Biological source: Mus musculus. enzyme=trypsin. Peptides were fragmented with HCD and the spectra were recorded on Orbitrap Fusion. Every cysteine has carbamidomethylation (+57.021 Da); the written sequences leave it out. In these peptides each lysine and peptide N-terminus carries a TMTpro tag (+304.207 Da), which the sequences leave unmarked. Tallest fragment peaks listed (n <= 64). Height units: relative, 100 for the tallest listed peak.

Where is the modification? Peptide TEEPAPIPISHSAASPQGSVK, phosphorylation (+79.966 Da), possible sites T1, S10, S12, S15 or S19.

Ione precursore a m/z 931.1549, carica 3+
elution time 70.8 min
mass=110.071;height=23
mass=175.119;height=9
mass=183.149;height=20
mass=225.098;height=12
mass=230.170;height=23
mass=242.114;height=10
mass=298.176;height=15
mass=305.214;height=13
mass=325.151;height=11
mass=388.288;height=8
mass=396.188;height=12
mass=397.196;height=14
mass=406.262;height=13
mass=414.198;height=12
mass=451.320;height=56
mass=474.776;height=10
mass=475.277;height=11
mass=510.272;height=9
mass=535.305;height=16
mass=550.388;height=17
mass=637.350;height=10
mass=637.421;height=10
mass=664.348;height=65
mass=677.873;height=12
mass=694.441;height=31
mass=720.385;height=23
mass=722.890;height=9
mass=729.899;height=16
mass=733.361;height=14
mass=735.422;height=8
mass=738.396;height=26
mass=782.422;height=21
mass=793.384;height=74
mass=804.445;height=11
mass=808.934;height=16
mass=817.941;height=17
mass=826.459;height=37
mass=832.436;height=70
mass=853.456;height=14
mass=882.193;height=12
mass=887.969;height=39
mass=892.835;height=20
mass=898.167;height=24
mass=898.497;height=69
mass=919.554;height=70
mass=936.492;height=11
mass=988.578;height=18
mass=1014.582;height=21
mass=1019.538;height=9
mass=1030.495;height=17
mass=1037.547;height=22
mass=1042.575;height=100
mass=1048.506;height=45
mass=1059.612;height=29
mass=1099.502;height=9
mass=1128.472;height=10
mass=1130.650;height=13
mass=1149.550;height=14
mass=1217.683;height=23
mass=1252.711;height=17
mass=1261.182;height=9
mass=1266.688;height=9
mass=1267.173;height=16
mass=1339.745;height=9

The site turns out to be S15: TEEPAPIPISHSAAS(ph)PQGSVK. A fit to b(12)++ at 782.422, b(13)++ at 817.941 and b(14)++ at 853.456 is obtained with S15 and not with S12. Compatible with y(3) at 637.421, y(4) at 694.441 and y(6) at 919.554: S15. Not compatible: S19. The observation of b(12)++ at 782.422, b(13)++ at 817.941 and b(14)++ at 853.456 is consistent with S15 and inconsistent with S10.

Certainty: very high
Peak identities: {"H immonium": 110.07, "int SH": 225.10, "int PIS": 298.18, "tag ion": 305.21, "b(1)": 406.26, "y(1)": 451.32, "b(2)": 535.31, "y(2)": 550.39, "y(3)": 637.42, "b(3)": 664.35, "y(11)-H3PO4++": 677.87, "y(4)": 694.44, "b(11)-H2O++": 729.90, "b(12)++": 782.42, "a(5)": 804.45, "b(13)-H2O++": 808.93, "b(13)++": 817.94, "y(14)-H3PO4++": 826.46, "b(5)": 832.44, "b(14)++": 853.46, "b(15)-H3PO4++": 887.97, "precursor-H3PO4+++": 898.50, "y(6)": 919.55, "b(16)-H3PO4++": 936.49, "y(7)-H3PO4": 988.58, "a(7)": 1014.58, "b(7)": 1042.58, "y(8)-H3PO4": 1059.61, "y(9)-H3PO4": 1130.65, "y(10)-H3PO4": 1217.68, "b(9)": 1252.71, "b(10)": 1339.75}